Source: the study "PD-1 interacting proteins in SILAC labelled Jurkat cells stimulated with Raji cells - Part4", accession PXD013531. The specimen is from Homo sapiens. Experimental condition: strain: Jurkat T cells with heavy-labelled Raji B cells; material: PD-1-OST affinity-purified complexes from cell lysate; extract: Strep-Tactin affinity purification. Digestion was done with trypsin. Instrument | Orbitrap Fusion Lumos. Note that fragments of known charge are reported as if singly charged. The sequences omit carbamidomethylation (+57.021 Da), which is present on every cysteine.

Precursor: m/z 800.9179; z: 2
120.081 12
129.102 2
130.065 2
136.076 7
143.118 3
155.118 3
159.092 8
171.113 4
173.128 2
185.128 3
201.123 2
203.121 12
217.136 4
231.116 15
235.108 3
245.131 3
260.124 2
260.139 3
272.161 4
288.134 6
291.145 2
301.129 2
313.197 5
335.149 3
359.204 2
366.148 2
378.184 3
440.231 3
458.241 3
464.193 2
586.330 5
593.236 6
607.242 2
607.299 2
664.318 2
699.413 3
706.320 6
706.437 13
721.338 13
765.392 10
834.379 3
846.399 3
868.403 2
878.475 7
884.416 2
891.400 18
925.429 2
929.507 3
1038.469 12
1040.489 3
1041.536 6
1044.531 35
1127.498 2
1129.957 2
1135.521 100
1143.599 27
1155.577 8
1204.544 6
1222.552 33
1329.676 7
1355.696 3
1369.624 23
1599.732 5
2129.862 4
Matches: {"VATWVDETLSSVASK(+8.01)": "99%"}
Mods: a heavy SILAC label on K15
Precursor error: -1.4 ppm
Matched intensity: 22%
Bonds covered: 8 of 14
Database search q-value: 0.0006
Protein's organism: Homo sapiens
Measured neutral mass: 1599.821 Da
Assignments: 143.118 (a2), 159.092 (imm(W)), 171.113 (b2), 272.161 (b3), 313.197 (y3), 440.231 (b4-H2O), 458.241 (b4), 586.330 (y6), 699.413 (y7), 884.416 (b8-H2O), 929.507 (y9), 1044.531 (y10), 1143.599 (y11), 1329.676 (y12)